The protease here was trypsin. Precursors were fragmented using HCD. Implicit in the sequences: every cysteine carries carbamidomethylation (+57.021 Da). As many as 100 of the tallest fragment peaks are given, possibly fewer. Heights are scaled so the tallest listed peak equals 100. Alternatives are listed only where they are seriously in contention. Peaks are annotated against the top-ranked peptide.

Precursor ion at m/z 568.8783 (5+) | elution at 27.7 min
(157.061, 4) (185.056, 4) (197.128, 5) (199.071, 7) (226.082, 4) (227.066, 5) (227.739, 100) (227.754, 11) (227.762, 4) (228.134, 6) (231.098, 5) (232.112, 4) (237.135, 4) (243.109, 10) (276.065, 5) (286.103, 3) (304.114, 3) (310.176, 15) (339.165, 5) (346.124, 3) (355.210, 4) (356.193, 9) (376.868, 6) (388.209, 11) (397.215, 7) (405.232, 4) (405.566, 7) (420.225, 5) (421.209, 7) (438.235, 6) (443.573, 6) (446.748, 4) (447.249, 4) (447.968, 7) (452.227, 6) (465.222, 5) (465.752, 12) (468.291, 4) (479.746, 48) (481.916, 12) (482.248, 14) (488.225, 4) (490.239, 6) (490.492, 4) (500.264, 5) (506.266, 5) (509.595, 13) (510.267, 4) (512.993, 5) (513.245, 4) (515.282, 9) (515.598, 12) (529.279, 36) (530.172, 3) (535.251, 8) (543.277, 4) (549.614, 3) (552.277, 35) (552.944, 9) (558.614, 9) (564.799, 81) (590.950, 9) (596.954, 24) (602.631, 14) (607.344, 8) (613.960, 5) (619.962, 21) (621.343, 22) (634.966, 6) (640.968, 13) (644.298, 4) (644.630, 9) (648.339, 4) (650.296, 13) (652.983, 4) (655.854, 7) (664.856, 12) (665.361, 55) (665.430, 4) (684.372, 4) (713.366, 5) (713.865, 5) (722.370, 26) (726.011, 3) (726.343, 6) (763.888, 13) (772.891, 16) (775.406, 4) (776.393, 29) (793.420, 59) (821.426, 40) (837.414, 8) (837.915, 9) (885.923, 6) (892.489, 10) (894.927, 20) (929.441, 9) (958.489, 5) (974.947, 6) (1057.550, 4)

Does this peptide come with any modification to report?
No, nothing to report.

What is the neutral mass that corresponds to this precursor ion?
It is 2839.355 Da, since (m/z − 1.00728) × 5 gives that value.

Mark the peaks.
{"310.18": "y2 +YK", "438.24": "y3 +Q", "552.28": "y4 +N", "665.36": "y5 +L", "793.42": "y6 +Q", "397.22": "y6++", "892.49": "y7 +V", "446.75": "y7++", "355.21": "b3 +RPT", "468.29": "b4 +I", "684.37": "b6 +ES", "821.43": "b7 +H", "958.49": "b8 +H", "479.75": "b8++", "1057.55": "b9 +V", "529.28": "b9++", "564.80": "b10++ +A", "376.87": "b10+++", "621.34": "b11++ +I", "664.86": "b12++ +S", "443.57": "b12+++", "722.37": "b13++ +D", "481.92": "b13+++", "772.89": "b14++ +T", "515.60": "b14+++", "837.41": "b15++ +E", "558.61": "b15+++", "894.93": "b16++ +D", "596.95": "b16+++", "974.95": "b17++ +C", "650.30": "b17+++", "726.01": "b19+++ +VQ", "420.23": "y3-H2O", "421.21": "y3-NH3", "535.25": "y4-NH3", "648.34": "y5-NH3", "776.39": "y6-NH3", "237.14": "b2-NH3", "655.85": "b12-H2O++", "713.37": "b13-H2O++", "763.89": "b14-H2O++", "885.92": "b16-H2O++", "228.13": "internal VQ", "231.10": "internal TE", "243.11": "internal NQ", "276.07": "internal DC", "286.10": "internal SDT-H2O", "304.11": "internal SDT", "346.12": "internal DTE", "356.19": "internal QLN", "447.25": "y7++ isotope", "482.25": "b13+++ isotope", "713.87": "b13-H2O++ isotope", "726.34": "b19+++ isotope", "837.92": "b15++ isotope"}

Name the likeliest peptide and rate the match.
{"RPTIESHHVAISDTEDCVQLNQYK": "99%"}

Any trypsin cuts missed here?
Missed sites: 0.

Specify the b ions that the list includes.
b3, b4, b6, b7, b8, b9, b10, b11, b12, b13, b14, b15, b16, b17 and b19.

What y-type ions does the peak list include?
y2, y3, y4, y5, y6 and y7.

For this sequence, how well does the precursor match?
Using the theoretical m/z of 568.8785, one obtains an error of -0.3 ppm.